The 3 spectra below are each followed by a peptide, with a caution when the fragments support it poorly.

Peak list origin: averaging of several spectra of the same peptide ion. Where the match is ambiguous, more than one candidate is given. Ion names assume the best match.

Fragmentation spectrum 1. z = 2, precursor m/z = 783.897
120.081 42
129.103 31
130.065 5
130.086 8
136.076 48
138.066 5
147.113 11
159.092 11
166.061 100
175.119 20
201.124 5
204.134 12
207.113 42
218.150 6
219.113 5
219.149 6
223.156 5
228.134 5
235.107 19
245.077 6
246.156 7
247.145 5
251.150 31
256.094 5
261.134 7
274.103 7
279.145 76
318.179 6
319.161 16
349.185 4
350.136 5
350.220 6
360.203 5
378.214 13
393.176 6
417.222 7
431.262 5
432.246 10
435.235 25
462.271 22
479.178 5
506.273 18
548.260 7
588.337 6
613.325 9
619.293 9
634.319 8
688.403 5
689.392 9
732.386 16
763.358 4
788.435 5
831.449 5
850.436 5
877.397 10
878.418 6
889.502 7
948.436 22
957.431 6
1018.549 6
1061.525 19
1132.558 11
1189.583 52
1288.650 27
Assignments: y1 (175.119) | y3 (349.185) | y4 (462.271) | y6 (634.319) | y7 (763.358) | y8 (877.397) | y9 (948.436) | y10 (1061.525) | y11 (1132.558) | y12 (1189.583) | y13 (1288.650) | b1 (166.061) | b2 (279.145) | b3 (378.214) | b4 (435.235) | b5 (506.273) | b2-18 (261.134) | b3-18 (360.203) | b4-18 (417.222) | a1 (138.066) | a2 (251.150) | a3 (350.220) | int IS (201.124) | int VGA (228.134)
Suggested sequence: [Formyl]-HIVGAIANEGDISSR
Match confidence: confident, 99%
Bond coverage: 12 of 14 | Protein's organism: Escherichia coli

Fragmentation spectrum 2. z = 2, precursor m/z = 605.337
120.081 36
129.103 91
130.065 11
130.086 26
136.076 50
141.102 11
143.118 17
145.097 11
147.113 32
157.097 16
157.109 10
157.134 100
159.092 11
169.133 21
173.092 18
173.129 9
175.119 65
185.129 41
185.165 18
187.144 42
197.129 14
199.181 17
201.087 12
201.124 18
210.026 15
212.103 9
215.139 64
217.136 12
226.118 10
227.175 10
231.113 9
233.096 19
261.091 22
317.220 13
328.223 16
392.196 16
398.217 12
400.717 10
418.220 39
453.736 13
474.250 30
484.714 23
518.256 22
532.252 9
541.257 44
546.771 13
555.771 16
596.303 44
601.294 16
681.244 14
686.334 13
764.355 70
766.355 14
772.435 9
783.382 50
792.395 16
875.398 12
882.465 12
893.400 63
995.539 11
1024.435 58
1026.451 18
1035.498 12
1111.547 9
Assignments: y1 (175.119) | y4 (474.250) | y6 (686.334) | y7 (783.382) | y7^2+ (392.196) | y8 (882.465) | y9 (995.539) | b2 (215.139) | b3 (328.223) | y1-18 (157.109) | y7-17 (766.355) | b2-18 (197.129) | a2 (187.144)
Suggested sequence: TLIVPPDAPMR
Match confidence: confident, 99%
Bond coverage: 6 of 10 | Protein's organism: Escherichia coli

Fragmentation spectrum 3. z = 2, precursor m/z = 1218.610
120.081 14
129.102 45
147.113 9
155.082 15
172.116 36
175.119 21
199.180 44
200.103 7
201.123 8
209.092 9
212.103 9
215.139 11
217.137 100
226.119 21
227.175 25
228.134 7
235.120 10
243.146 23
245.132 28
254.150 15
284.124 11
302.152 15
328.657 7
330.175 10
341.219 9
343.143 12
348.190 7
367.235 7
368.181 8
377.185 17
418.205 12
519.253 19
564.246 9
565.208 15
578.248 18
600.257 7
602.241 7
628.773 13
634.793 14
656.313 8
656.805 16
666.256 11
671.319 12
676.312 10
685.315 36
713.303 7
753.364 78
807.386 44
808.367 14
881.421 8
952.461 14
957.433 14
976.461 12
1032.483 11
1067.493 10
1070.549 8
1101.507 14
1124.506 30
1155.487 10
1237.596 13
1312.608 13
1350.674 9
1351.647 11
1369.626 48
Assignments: y1 (175.119) | y4 (418.205) | y5 (519.253) | y6 (656.313) | y7 (753.364) | y8 (881.421) | y9 (952.461) | y10 (1067.493) | y11 (1124.506) | y12 (1237.596) | y13 (1350.674) | b2 (227.175) | b3 (341.219) | a2 (199.180)
Suggested sequence: ILNKPM[Oxidation]NMQLLGDAQPHTGGER
Match confidence: possible, 55%
Also possible: ILNKPMNM[Oxidation]QLLGDAQPHTGGER, possible, 45%
The site of the modification is ambiguous.
Protein's organism: Escherichia coli

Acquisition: Sample organism: Escherichia coli. Ion dissociation was performed by HCD.